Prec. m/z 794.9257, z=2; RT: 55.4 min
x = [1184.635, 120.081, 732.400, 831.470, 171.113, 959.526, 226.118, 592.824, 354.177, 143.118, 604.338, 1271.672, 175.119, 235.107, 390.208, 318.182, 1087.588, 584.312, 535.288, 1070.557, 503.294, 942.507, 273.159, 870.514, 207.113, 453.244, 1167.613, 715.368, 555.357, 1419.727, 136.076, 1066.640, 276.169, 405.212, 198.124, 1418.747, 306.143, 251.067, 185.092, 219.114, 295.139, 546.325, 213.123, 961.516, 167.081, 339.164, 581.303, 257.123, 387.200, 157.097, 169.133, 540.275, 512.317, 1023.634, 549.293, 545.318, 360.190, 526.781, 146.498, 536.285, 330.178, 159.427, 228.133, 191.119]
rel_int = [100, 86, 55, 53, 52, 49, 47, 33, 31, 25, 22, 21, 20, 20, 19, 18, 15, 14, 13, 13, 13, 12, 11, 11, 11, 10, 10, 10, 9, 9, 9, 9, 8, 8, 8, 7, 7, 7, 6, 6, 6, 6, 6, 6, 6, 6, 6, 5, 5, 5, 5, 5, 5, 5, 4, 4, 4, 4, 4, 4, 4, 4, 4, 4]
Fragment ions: y1 (175.119) | y2 (276.169) | y3 (390.208) | y4 (503.294) | y5 (604.338) | y6 (732.400) | y7 (831.470) | y8 (959.526) | y9 (1087.588) | y10 (1184.635) | y10(2+) (592.824) | y11 (1271.672) | y12 (1418.747) | b2 (171.113) | b3 (318.182) | b4 (405.212) | y6-NH3 (715.368) | y8-NH3 (942.507) | y9-NH3 (1070.557) | y9-H2O(2+) (535.288) | y10-NH3 (1167.613) | y10-NH3(2+) (584.312) | b4-H2O (387.200) | a2 (143.118) | SP-CO internal (157.097) | SP-H2O internal (167.081) | SP internal (185.092) | AF-CO internal (191.119) | PQ-CO internal (198.124) | FS-CO internal (207.113) | AF internal (219.114) | PQ internal (226.118) | QV internal (228.133) | FS internal (235.107) | QQ internal (257.123) | AFS internal (306.143) | PQQ internal (354.177) | PQQV internal (453.244) | PQQVQ internal (581.303) | F immonium (120.081)
Interpretation: VAFSPQQVQTLNTR, 99%
Modifications: none
Calculated mass: 1587.8369 Da
Matched intensity: 85%
Cleavages seen: 12 of 13
Source protein: Saccharopine dehydrogenase [NAD(+), L-lysine-forming] (GCM10007049_30300, A0A918Q6E5)
Position in protein: 18-31
Taxon: Echinicola pacifica
Precursor neutral mass: 1587.837 Da
Residues whose order the peaks leave open: V1-A2

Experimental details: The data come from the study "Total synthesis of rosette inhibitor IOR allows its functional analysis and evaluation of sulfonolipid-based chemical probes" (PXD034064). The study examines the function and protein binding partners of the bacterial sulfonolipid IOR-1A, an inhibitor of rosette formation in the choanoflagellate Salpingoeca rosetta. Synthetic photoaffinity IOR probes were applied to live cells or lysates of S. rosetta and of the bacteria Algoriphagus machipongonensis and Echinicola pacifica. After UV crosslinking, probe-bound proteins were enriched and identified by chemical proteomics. The proteins had been digested by trypsin.